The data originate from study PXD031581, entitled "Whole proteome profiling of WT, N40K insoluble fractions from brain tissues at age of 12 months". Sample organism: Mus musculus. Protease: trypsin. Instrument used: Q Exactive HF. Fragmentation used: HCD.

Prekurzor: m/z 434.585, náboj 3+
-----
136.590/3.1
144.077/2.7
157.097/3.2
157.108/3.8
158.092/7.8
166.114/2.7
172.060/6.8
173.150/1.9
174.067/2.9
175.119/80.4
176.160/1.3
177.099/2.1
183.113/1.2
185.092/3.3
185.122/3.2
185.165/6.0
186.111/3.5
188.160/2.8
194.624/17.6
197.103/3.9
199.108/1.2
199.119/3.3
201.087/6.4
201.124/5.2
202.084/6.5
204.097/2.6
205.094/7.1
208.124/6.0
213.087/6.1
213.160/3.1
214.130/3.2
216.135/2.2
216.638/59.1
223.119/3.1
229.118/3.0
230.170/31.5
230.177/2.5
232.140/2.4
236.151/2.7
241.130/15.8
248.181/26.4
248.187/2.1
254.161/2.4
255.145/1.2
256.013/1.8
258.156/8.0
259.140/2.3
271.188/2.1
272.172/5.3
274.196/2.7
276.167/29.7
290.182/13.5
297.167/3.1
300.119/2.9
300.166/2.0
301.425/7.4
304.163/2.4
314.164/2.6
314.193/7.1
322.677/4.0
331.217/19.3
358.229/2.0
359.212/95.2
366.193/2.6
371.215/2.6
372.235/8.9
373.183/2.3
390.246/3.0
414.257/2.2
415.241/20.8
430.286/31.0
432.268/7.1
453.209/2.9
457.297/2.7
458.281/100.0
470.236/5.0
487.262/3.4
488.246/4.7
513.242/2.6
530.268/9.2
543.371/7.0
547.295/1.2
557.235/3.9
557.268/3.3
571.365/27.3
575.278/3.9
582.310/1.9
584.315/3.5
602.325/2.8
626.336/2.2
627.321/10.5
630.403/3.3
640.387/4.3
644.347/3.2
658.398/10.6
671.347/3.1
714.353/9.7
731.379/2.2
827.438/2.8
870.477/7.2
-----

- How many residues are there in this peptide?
  It has 9 residues.

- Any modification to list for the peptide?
  Yes, the peptide has a TMT 6/10/11-plex tag on the N-terminus.

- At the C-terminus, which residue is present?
  Arginine, R.

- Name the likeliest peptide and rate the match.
  (+229.16)-EVISPDTRR 99%

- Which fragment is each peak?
  internal-SP-CO	157.097
y1-H2O	157.108
y1-NH3	158.092
y2²⁺	166.114
y1	175.119
internal-IS-H2O	183.113
internal-SP	185.092
internal-VI-CO	185.165
internal-IS	201.124
y3-NH3²⁺	208.124
internal-PD	213.087
internal-VI	213.160
y3²⁺	216.638
whole tag	230.170
internal-TR	258.156
internal-SPD	300.119
y5-NH3²⁺	314.164
y2-NH3	314.193
y5²⁺	322.677
y2	331.217
b1	359.212
y6²⁺	366.193
internal-DTR	373.183
y3-H2O	414.257
y3-NH3	415.241
a2	430.286
y3	432.268
b2	458.281
internal-PDTR	470.236
y4-NH3	530.268
a3	543.371
y4	547.295
b3	571.365
y5-H2O	626.336
y5-NH3	627.321
a4	630.403
b4-H2O	640.387
y5	644.347
b4	658.398
y6-NH3	714.353
y6	731.379
y7-NH3	827.438
b6	870.477

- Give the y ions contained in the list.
  y1, y2, y3, y4, y5 and y6.